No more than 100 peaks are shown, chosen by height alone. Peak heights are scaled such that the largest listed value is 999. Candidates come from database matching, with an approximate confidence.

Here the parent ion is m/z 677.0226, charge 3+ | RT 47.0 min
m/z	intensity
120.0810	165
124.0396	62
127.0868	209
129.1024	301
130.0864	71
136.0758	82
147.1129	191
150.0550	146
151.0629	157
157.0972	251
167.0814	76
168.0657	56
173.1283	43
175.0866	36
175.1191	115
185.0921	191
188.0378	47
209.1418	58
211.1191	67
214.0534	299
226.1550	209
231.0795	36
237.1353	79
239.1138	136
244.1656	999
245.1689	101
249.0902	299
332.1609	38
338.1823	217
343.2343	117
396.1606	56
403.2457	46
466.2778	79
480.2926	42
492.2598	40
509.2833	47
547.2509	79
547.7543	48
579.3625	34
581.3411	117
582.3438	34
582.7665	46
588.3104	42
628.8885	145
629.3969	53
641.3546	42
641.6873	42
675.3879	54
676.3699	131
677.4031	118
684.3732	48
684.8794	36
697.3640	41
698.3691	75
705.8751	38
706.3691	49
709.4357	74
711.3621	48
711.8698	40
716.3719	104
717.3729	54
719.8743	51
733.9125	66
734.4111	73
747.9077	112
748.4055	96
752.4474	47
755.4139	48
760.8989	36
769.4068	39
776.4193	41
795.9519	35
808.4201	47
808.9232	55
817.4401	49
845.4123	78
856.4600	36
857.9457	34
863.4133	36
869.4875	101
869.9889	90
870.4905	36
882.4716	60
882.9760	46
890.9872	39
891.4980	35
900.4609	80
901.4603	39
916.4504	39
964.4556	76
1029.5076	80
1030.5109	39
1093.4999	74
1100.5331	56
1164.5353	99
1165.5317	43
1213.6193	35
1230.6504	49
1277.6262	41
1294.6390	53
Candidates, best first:
1. TM[+15.9949]FVRPTDEALK[+43.0058]THVPK (0.90)
PTMs: oxidation on M2 and carbamylation on K12
Chemical formula: C89H145N25O27S
Calculated monoisotopic mass: 2028.0462 Da
Backbone bonds with an ion: 11 of 16
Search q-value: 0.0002
Residues whose order the peaks leave open: T1-M2, V4-D8
Fragment assignments:
- 120.08: immonium F
- 129.10: y1-H2O
- 130.09: y1-NH3
- 147.11: y1
- 185.09: b2-CH4SO
- 226.16: y2-H2O
- 231.08: b2-H2O
- 244.17: y2
- 245.17: y2 13C
- 249.09: b2
- 332.16: b3-CH4SO
- 338.18: THV internal
- 343.23: y3
- 396.16: b3
- 403.25: FVR internal
- 480.29: y4
- 509.28: K[+43.0058]THV internal
- 547.25: b9++
- 547.75: b9++ 13C
- 581.34: y5
- 582.34: y5 13C
- 582.77: b10++
- 752.45: y6
- 882.47: y15-NH3++
- 882.98: y15-NH3++ 13C
- 890.99: y15++
- 900.46: b8-CH4SO
- 901.46: b8-CH4SO 13C
- 964.46: b8
- 1029.51: b9-CH4SO
- 1030.51: b9-CH4SO 13C
- 1093.50: b9
- 1100.53: b10-CH4SO
- 1164.54: b10
- 1165.53: b10 13C
- 1213.62: b11-CH4SO
- 1277.63: b11

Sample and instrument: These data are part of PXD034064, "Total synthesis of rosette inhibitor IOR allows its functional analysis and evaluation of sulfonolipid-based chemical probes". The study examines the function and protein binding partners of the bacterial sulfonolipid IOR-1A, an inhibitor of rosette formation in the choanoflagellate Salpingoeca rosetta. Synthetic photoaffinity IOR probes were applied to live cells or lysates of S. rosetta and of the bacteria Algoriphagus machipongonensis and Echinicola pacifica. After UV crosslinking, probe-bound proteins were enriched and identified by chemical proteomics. Protein digestion was performed with trypsin.